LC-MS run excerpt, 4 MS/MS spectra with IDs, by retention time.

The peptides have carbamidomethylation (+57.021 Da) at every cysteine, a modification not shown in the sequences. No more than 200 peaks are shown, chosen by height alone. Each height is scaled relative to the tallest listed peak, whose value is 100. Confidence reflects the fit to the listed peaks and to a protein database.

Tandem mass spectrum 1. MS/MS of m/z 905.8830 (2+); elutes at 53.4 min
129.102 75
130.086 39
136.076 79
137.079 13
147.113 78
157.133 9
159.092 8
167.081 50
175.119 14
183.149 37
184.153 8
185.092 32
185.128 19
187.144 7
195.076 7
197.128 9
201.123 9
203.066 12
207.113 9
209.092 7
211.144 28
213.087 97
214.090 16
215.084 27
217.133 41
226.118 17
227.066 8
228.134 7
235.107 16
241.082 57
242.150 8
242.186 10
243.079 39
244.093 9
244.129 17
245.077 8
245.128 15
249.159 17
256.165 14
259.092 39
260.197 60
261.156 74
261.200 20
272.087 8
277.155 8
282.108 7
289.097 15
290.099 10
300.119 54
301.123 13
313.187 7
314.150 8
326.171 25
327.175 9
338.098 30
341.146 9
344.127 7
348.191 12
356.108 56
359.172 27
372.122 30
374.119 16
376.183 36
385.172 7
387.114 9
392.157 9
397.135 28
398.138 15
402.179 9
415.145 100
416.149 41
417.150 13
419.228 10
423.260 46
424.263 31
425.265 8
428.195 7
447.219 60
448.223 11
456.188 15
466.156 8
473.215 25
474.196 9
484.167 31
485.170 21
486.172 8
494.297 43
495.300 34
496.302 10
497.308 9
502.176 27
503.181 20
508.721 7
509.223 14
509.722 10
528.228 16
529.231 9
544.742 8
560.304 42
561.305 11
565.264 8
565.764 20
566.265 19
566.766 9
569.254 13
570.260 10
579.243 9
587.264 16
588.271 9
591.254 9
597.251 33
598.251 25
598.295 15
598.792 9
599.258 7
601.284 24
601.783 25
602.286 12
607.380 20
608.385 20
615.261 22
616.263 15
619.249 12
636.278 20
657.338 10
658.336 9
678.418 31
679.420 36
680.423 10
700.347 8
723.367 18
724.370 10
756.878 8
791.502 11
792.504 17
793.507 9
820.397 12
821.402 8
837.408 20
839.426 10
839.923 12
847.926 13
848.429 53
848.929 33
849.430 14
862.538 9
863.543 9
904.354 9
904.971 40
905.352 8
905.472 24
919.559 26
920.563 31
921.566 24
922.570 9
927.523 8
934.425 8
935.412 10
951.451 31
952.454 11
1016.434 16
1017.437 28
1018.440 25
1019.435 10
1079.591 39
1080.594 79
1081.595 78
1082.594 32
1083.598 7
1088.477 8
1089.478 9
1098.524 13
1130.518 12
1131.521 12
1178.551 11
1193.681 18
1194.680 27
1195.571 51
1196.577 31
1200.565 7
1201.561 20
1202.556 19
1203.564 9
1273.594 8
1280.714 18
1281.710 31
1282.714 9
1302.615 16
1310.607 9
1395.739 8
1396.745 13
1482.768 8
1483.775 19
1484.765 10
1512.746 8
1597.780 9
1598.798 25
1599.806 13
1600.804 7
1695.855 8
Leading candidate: (pyro)-QMEEDPFNNYLADNK - almost certain
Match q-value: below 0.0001 | Neutral mass: 1809.751 Da | Residues whose order the peaks leave open: Q1-M2
Fragment matches: y1 = 147.113; y2 = 261.156; y3 = 376.183; y4 = 447.219; y5 = 560.304; y6 = 723.367; y7 = 837.408; y8 = 951.451; y9 = 1098.524; y10 = 1195.571; y10(2+) = 598.295; y11 = 1310.607; b2 = 243.079; b3 = 372.122; y1-H2O = 129.102; y1-NH3 = 130.086; y2-NH3 = 244.129; y8-NH3 = 934.425; y10-NH3 = 1178.551; a2 = 215.084; a3 = 344.127; int. YLA = 348.191; int. EED-H2O = 356.108; int. PFN = 359.172; int. EED = 374.119; int. NNY = 392.157; int. PFNN = 473.215; int. DPFN = 474.196; int. PFNNY = 636.278; immonium Y = 136.076; immonium Y+i = 137.079; y4+i = 448.223; y5+i = 561.305; y10(2+)+i = 598.792; y6+i = 724.370; y8+i = 952.454; y10+i = 1196.577

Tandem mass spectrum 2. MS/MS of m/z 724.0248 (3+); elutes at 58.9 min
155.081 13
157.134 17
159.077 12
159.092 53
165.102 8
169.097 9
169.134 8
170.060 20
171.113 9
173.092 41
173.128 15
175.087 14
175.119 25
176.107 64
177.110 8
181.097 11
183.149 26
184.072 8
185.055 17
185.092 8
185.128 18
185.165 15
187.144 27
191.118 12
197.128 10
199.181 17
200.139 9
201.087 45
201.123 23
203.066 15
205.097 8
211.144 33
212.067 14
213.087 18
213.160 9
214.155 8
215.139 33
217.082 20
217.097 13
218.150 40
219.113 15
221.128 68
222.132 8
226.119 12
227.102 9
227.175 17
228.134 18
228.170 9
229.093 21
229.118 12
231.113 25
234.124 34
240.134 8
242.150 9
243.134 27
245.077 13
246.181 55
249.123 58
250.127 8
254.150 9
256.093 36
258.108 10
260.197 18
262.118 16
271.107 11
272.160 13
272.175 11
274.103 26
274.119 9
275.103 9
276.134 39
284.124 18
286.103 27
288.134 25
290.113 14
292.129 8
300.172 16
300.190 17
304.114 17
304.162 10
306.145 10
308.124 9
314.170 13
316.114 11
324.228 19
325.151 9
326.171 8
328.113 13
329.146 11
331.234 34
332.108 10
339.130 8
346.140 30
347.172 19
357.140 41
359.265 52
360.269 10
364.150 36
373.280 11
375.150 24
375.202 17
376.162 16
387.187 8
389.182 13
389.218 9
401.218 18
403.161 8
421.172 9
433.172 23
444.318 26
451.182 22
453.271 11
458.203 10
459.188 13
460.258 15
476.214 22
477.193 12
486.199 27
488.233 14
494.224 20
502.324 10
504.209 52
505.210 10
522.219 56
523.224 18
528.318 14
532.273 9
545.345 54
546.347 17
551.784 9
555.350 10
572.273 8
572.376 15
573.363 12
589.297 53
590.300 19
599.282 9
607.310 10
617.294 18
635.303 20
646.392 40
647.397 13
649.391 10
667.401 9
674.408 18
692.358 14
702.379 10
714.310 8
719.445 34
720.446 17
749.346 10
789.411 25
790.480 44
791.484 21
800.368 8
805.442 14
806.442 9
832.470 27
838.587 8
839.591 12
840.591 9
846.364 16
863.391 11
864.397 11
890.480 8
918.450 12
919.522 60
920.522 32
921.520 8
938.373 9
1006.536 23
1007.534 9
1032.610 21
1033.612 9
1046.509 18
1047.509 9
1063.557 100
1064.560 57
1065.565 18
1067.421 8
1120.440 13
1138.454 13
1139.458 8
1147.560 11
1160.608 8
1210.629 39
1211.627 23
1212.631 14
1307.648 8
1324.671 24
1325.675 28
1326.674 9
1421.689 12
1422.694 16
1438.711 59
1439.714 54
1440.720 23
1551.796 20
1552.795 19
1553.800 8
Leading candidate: AEYGSVTDDEALEAFQILAK - almost certain
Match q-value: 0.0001 | Neutral mass: 2169.053 Da | Residues whose order the peaks leave open: A1-E2, S5-D9, A19-K20
Fragment matches: y2 = 218.150; y3 = 331.234; y4 = 444.318; y5 = 572.376; y6 = 719.445; y7 = 790.480; y8 = 919.522; y9 = 1032.610; b2 = 201.087; b3 = 364.150; b4 = 421.172; b9 = 938.373; b10 = 1067.421; b11 = 1138.454; y2-H2O = 200.139; y2-NH3 = 201.123; y5-NH3 = 555.350; b3-H2O = 346.140; b4-H2O = 403.161; b11-H2O = 1120.440; a2 = 173.092; y6+i = 720.446; y7+i = 791.484; y8+i = 920.522; y8+2i = 921.520; y9+i = 1033.612; b11+i = 1139.458

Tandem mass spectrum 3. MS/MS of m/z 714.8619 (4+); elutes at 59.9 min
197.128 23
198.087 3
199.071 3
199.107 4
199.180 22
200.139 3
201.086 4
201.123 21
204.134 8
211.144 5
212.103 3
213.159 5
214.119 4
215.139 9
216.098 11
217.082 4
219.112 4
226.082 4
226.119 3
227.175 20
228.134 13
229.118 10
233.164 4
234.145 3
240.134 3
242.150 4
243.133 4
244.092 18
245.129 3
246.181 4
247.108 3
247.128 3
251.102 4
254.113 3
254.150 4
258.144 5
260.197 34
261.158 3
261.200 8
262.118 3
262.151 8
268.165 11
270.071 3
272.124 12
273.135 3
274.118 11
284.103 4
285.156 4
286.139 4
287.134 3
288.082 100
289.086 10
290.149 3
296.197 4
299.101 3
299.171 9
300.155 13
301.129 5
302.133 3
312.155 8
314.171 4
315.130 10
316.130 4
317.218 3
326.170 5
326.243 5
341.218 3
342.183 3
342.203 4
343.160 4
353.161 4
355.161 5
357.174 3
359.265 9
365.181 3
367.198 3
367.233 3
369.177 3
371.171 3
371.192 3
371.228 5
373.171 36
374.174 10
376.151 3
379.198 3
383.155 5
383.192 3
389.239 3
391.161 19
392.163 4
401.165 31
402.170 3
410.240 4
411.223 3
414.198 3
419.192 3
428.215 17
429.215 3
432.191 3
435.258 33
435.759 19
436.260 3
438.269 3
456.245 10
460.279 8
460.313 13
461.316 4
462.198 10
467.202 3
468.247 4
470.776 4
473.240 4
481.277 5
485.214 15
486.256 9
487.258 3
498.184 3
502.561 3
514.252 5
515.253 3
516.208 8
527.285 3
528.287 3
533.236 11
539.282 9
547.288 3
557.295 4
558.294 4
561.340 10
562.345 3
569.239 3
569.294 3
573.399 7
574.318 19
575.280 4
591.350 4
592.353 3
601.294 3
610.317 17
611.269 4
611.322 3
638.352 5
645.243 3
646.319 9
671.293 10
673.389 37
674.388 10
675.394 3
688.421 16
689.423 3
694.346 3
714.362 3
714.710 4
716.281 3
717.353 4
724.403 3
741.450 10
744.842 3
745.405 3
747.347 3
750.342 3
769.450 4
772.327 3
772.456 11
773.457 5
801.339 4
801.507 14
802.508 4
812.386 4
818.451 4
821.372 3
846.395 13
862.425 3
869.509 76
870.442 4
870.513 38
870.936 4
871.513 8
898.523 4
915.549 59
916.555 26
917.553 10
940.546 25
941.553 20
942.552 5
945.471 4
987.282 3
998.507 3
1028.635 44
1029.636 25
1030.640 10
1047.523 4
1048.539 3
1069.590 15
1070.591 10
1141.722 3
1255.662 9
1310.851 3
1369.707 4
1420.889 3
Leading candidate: AINEFAAEVATPSWNWEAPVVNAELK - almost certain
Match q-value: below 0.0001 | Neutral mass: 2855.418 Da | Residues whose order the peaks leave open: A1-N3, A10-T11, P12-W14, L25-K26
Fragment matches: y2 = 260.197; y3 = 389.239; y4 = 460.279; y5 = 574.318; y6 = 673.389; y7 = 772.456; y8 = 869.509; y8(2+) = 435.258; y9 = 940.546; y9(2+) = 470.776; y10 = 1069.590; y11 = 1255.662; y12 = 1369.707; y15(2+) = 870.442; b3 = 299.171; b4 = 428.215; b5 = 575.280; b6 = 646.319; b7 = 717.353; b8 = 846.395; b9 = 945.471; y3-H2O = 371.228; y5-NH3 = 557.295; a5 = 547.288; int. AAE-H2O = 254.113; int. APV = 268.165; int. AAE = 272.124; int. VNA = 285.156; int. TPS = 286.139; int. FAA = 290.149; int. PVV = 296.197; int. AEV = 300.155; int. AEL = 314.171; int. NAE = 315.130; int. PSW-H2O = 353.161; int. INE = 357.174; int. APVV = 367.233; int. PSW = 371.171; int. AAEV = 371.192; int. NEF = 391.161; int. PVVN = 410.240; int. VNAE = 414.198; int. EFAA = 419.192; int. NEFA = 462.198; int. PVVNA = 481.277; int. PSWN = 485.214; int. PVVNAE = 610.317; int. PSWNW = 671.293; y2+i = 261.200; int. NAE+i = 316.130; int. NEF+i = 392.163; b4+i = 429.215; y8(2+)+i = 435.759; y8(2+)+2i = 436.260; int. PVVNAE+i = 611.322; y6+i = 674.388; y6+2i = 675.394; y7+i = 773.457; y8+i = 870.513; y15(2+)+i = 870.936; y8+2i = 871.513; y9+i = 941.553; y9+2i = 942.552; y10+i = 1070.591

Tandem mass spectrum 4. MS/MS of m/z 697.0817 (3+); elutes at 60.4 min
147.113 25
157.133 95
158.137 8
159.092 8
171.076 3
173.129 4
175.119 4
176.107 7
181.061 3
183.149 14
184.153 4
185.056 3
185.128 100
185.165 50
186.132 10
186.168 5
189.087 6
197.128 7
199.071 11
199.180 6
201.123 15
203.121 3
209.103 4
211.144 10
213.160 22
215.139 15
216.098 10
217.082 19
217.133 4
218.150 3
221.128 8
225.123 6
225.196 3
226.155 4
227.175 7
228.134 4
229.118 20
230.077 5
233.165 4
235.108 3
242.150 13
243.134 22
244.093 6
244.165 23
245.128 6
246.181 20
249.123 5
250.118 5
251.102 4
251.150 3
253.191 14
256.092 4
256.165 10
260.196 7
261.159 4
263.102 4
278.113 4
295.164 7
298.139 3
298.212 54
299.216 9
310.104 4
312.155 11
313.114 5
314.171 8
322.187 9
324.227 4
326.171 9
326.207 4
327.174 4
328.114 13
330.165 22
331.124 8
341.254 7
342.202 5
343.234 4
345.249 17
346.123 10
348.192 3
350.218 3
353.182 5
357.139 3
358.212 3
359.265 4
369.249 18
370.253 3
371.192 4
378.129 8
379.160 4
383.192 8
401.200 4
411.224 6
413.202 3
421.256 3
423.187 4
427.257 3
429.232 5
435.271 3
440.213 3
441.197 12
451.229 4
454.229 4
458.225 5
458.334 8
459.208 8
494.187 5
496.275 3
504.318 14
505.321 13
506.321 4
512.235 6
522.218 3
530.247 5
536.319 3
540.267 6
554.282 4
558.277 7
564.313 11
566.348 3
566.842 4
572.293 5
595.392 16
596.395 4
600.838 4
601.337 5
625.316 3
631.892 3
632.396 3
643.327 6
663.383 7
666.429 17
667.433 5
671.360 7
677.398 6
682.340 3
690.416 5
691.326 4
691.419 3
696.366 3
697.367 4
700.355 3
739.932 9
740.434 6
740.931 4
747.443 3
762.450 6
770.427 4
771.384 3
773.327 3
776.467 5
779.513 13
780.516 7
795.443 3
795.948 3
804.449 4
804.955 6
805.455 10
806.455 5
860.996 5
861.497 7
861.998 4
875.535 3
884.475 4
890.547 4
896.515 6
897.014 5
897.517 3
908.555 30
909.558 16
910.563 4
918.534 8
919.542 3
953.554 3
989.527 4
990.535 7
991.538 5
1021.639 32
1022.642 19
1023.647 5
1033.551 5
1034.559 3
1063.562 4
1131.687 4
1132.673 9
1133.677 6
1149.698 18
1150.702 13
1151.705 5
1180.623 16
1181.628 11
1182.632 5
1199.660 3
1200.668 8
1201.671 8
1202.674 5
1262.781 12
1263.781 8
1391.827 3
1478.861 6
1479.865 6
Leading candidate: ALLALESELQIELAHIVVK - almost certain
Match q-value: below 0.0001 | Neutral mass: 2088.223 Da | Residues whose order the peaks leave open: A1-L2
Fragment matches: y1 = 147.113; y2 = 246.181; y3 = 345.249; y3(2+) = 173.129; y4 = 458.334; y5 = 595.392; y6 = 666.429; y7 = 779.513; y8 = 908.555; y9 = 1021.639; y10 = 1149.698; y11 = 1262.781; y11(2+) = 631.892; y12 = 1391.827; y13 = 1478.861; y13(2+) = 739.932; y14(2+) = 804.449; y15(2+) = 860.996; y16(2+) = 896.515; b2 = 185.128; b3 = 298.212; b4 = 369.249; y8-H2O = 890.547; y10-H2O = 1131.687; y10-NH3 = 1132.673; y10-H2O(2+) = 566.348; y10-NH3(2+) = 566.842; y14-H2O(2+) = 795.443; a2 = 157.133; a4 = 341.254; int. IV-CO = 185.165; int. ES-CO = 189.087; int. ES-H2O = 199.071; int. LL-CO = 199.180; int. AH = 209.103; int. IV = 213.160; int. LE-CO = 215.139; int. ES = 217.082; int. LE-H2O = 225.123; int. LL = 227.175; int. LQ = 242.150; int. LE = 243.134; int. HI = 251.150; int. LES-H2O = 312.155; int. ALE = 314.171; int. LAH = 322.187; int. ESE-H2O = 328.114; int. LES = 330.165; int. ESE = 346.123; int. HIV = 350.218; int. ELQ-H2O = 353.182; int. ELQ = 371.192; int. ALES = 401.200; int. AHIV = 421.256; int. LALE = 427.257; int. LAHI = 435.271; int. ELAH = 451.229; int. SELQ = 458.225; int. LESE = 459.208; a2+i = 158.137; b2+i = 186.132; int. IV-CO+i = 186.168; b3+i = 299.216; b4+i = 370.253; y5+i = 596.395; y11(2+)+i = 632.396; y6+i = 667.433; y13(2+)+i = 740.434; y13(2+)+2i = 740.931; y7+i = 780.516; y14-H2O(2+)+i = 795.948; y14(2+)+i = 804.955; y14(2+)+2i = 805.455; y15(2+)+i = 861.497; y15(2+)+2i = 861.998; y16(2+)+i = 897.014; y16(2+)+2i = 897.517; y8+i = 909.558; y8+2i = 910.563; y9+i = 1022.642; y9+2i = 1023.647; y10-NH3+i = 1133.677; y10+i = 1150.702; y10+2i = 1151.705; y11+i = 1263.781; y13+i = 1479.865
Likely interfering peptide: VEISELVDTNYL (2+, m/z 697.86): b2 = 229.118; y2 = 295.164; b3 = 342.202; b4 = 429.232; b5 = 558.277; b6 = 671.360; b7 = 770.427

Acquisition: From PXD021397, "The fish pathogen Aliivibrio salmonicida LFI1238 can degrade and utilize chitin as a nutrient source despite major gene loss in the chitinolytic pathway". Source species: Aliivibrio salmonicida LFI1238. Recorded for this sample: strain: LFI1238; medium: minimal medium with 1% beta-chitin as sole carbon source; time: mid-exponential phase. The protease here was trypsin. Acquisition details: instrument Q Exactive, fragmentation HCD.